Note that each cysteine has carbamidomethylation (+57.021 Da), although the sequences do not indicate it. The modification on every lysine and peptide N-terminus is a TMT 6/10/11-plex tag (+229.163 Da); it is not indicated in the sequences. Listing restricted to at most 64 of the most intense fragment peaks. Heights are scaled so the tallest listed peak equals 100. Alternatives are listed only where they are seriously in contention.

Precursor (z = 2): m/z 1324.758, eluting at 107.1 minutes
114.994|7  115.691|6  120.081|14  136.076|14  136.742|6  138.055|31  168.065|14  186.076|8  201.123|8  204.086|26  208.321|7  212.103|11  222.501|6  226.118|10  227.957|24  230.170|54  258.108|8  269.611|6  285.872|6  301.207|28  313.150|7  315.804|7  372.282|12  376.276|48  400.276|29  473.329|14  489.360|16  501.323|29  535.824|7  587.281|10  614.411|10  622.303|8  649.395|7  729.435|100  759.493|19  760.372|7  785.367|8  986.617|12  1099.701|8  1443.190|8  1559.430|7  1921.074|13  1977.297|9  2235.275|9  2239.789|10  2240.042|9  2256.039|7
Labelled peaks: 729.435: b5; 230.170: cleaved tag; 376.276: y1; 400.276: b2; 501.323: b3; 301.207: b1; 759.493: y5; 489.360: y2; 473.329: a3; 136.076: Y immonium; 120.081: F immonium; 986.617: y7; 372.282: a2; 212.103: PN internal; 587.281: PNFLD internal; 614.411: b4; 201.123: VT internal; 1099.701: y8
Potential peptides:
1) AVTLDPNFLDAYINLGNVLK | near certain, 99%
PTMs: only the fixed ones; Elemental formula: C117[13C]8H200N26[15N]2O34; Monoisotopic mass: 2647.4991 Da; Cleavages seen: 10 of 19; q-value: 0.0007; Organism: Drosophila melanogaster; Observed mass: 2647.501 Da; Residues whose order the peaks leave open: P6-Y12, N14-L15, G16-V18

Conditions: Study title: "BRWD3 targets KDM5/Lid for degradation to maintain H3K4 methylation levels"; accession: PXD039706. The sample was taken from Drosophila melanogaster. Conditions of this sample: material: embryos; time: 18-24 h after egg laying; extract: anti-HA immunoprecipitation; mixed conditions: BRWD3-HA IP and Oregon-R control IP, 3 replicates each. For digestion, trypsin was used. The instrument was Orbitrap Fusion, and the fragmentation method was HCD.